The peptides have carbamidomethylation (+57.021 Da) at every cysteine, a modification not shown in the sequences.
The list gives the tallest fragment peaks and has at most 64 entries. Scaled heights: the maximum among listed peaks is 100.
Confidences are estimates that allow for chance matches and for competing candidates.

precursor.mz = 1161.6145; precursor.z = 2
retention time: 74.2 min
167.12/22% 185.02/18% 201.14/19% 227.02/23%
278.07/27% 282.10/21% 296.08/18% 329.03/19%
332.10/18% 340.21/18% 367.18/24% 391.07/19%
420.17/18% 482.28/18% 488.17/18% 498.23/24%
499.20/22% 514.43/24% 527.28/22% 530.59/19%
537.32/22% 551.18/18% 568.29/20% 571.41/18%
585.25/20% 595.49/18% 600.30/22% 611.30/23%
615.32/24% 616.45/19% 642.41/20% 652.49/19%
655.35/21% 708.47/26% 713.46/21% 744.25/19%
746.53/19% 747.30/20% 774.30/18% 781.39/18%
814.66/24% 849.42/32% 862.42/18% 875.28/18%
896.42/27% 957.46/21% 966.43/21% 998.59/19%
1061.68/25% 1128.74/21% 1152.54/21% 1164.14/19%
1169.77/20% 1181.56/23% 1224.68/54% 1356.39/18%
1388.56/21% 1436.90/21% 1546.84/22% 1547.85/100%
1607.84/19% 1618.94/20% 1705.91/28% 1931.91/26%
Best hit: YNLPESAPLIYNSFAQFLVK(+8)
Chance of being right: 0.99
Chemical formula: C105[13C]6H164N22[15N]2O30 | Calculated mass: 2321.2187 Da | Mass error: -1.8 ppm | Matched intensity: 35% | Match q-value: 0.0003 | Protein's organism: Homo sapiens
Assignments: b2 = 278.07 | y3 = 367.18 | b3 = 391.07 | b4 = 488.17 | y4 = 514.43 | b5-NH3 = 600.30 | y5 = 642.41 | y6 = 713.46 | a7 = 747.30 | a9 = 957.46 | y17²⁺ = 966.43 | y9 = 1061.68 | precursor-H2O²⁺ = 1152.54 | y10 = 1224.68 | y13 = 1547.85 | y14 = 1618.94 | y15 = 1705.91 | y17 = 1931.91

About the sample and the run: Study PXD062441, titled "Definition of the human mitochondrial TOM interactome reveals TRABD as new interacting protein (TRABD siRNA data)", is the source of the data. Biological source: Homo sapiens. Conditions of this sample: strain: HEK293 Flp-In T-REx; material: whole cell lysate; medium: SILAC DMEM high glucose with 10% dialyzed FBS; time: 72 h after siRNA transfection; silac mix: TRABD siRNA versus non-targeting siRNA. The peptides result from digestion with trypsin. The measurements used Orbitrap Ascend as the mass spectrometer and HCD for fragmentation. MS2 resolution: low (0.5 m/z tolerance).